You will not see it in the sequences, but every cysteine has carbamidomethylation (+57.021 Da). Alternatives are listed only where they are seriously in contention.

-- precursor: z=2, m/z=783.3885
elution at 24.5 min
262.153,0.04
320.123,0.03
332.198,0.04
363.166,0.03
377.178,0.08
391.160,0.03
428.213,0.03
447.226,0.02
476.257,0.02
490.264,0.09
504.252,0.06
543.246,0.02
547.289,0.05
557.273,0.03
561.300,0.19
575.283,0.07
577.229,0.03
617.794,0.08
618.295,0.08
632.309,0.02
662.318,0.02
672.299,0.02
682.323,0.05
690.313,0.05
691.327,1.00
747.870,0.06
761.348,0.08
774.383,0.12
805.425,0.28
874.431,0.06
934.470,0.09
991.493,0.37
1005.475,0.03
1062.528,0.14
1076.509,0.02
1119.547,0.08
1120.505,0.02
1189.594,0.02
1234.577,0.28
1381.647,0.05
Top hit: ALFN(+0.98)GAGEIMALDSR
Probability correct: 99%
Modifications: deamidation on N4
Molecular formula: C67H108N18O23S
Calculated monoisotopic mass: 1564.7555 Da
Mass error: +4.4 ppm
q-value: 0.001
Precursor neutral mass: 1564.762 Da
Residues whose order the peaks leave open: S14-R15
Peak assignments:
ion	m/z
y13++	691.327
y9	991.493
y7	805.425
y12	1234.577
y5	561.300
y10	1062.528
precursor-H2O++	774.383
y4	490.264
y8	934.470
y11	1119.547
y12++ isotope	618.295
y12++	617.794
b8	761.348
y3	377.178
b6	575.283
b5	504.252
y14++	747.870
b9	874.431
a6	547.289
y13	1381.647
y13-H2O++	682.323
b3	332.198
y2	262.153
FN(+0.98)GA internal	391.160
b6-H2O	557.273
b10	1005.475
FN(+0.98)G internal	320.123
b7	632.309
b11	1076.509
b4	447.226
b12	1189.594

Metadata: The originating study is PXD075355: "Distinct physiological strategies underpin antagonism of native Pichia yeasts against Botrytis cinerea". The study's record names Pichia kudriavzevii and Pichia kluyveri. The sample: material: cells from culture; treatment: mono-culture. Protease for the digest: trypsin. Instrument: timsTOF Pro.